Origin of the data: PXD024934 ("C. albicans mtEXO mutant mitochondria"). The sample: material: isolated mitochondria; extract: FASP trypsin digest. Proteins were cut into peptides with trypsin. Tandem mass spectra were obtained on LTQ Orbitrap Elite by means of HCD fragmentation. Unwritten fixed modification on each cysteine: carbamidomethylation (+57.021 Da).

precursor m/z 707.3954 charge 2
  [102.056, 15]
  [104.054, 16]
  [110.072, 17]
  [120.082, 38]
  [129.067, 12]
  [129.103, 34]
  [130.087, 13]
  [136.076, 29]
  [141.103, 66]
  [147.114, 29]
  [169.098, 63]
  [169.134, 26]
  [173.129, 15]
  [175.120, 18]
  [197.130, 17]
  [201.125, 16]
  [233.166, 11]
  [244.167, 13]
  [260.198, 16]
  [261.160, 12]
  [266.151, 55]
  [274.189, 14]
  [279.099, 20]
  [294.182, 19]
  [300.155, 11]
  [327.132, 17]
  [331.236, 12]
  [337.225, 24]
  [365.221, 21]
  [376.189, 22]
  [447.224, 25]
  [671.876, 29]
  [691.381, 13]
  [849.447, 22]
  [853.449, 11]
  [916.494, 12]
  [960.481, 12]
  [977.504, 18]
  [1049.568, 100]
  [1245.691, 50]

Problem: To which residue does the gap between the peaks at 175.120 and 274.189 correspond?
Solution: gap=99.069; residue=valine (V); residue mass=99.068

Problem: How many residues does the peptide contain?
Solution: 13 residues.

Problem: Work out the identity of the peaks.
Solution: imm E = 102.06; imm Y = 136.08; a(2) = 141.10; b(2) = 169.10; internal PV-CO = 169.13; internal SI-CO = 173.13; y(1) = 175.12; internal PV = 197.13; internal SI = 201.13; b(3) = 266.15; y(2) = 274.19; internal PPV = 294.18; a(4) = 337.23; b(4) = 365.22; internal PVYS = 447.22; y(12)++ = 671.88; y(7) = 853.45; y(9) = 1049.57; y(11) = 1245.69

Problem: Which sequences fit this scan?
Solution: APPVPVYSISEVR
Chance of being right: 0.99
Lower-ranked matches: none found

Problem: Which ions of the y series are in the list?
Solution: y1, y2, y7, y9, y11 and y12.

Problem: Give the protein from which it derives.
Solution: Uncharacterized protein (CAALFM_C112640WA, Q59PD4), residues 2 to 14.

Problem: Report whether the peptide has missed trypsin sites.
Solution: Missed sites: 0.